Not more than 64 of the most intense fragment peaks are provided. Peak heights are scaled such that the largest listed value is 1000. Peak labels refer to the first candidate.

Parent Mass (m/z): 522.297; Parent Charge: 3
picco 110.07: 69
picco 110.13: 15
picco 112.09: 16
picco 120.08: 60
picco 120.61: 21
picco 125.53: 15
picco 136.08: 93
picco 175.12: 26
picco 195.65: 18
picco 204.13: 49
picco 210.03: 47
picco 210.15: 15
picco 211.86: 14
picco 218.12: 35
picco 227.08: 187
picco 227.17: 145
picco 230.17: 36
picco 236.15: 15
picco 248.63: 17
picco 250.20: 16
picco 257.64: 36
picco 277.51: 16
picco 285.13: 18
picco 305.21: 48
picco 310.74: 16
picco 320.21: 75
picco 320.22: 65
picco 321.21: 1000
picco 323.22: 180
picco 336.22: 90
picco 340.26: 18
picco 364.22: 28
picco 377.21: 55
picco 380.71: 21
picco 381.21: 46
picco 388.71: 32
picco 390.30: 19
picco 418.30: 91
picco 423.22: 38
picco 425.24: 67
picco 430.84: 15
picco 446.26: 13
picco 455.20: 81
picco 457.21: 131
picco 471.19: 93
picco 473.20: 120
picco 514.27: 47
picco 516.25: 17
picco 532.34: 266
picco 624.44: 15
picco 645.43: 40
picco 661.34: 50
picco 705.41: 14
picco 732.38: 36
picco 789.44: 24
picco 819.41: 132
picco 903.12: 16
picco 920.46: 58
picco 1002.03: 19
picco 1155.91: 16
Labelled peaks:
110.07 imm H
112.09 imm R-NH3
120.08 imm F
175.12 y1
248.63 y4-H2O^2+
257.64 y4^2+
305.21 tag ion
377.21 y3
390.30 a1
418.30 b1
514.27 y4
532.34 b2
645.43 b3
661.34 y5
732.38 y6
819.41 y7
920.46 y8
Proposed peptide: [+304.2071]-INLTSAFHTTR
Chance of being right: 0.99
Explained intensity: 26%
Backbone bonds with an ion: 9 of 10
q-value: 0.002
Observed mass: 1563.869 Da
Termini: one end was not made by the enzyme

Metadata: Peptides were produced with trypsin as the protease. Instrument = Orbitrap Exploris 480. Where isotope peaks gave a fragment's charge, it was converted to its singly charged m/z.